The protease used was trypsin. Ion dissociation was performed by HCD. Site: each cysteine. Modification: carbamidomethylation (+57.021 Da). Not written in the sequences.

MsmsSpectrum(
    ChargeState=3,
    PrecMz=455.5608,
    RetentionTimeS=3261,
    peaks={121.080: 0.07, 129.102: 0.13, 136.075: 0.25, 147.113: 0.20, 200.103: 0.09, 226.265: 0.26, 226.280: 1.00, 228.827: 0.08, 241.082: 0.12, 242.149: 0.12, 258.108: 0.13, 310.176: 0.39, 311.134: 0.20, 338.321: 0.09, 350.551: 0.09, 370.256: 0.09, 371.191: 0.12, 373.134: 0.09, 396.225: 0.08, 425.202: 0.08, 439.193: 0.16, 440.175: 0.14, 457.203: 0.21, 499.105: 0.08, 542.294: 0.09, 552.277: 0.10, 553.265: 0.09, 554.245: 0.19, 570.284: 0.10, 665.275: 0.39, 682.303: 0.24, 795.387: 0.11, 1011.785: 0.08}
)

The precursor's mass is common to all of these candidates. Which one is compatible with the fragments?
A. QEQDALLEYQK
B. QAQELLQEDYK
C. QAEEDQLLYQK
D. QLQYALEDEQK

B
Matched b and y ions per candidate: 2 for A, 9 for B, 2 for C and 2 for D.

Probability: 99%
Interpreted peaks: 665.275 [y5-NH3], 310.176 [y2], 136.075 [imm. Y], 682.303 [y5], 457.203 [b4], 311.134 [b3-NH3], 147.113 [y1], 554.245 [y4], 439.193 [b4-H2O], 440.175 [b4-NH3], 258.108 [internal QE], 129.102 [y1-H2O], 371.191 [internal QEL], 242.149 [internal LQ], 795.387 [y6], 552.277 [b5-H2O], 570.284 [b5], 553.265 [b5-NH3], 542.294 [a5], 373.134 [internal QED], 200.103 [b2], 425.202 [y3]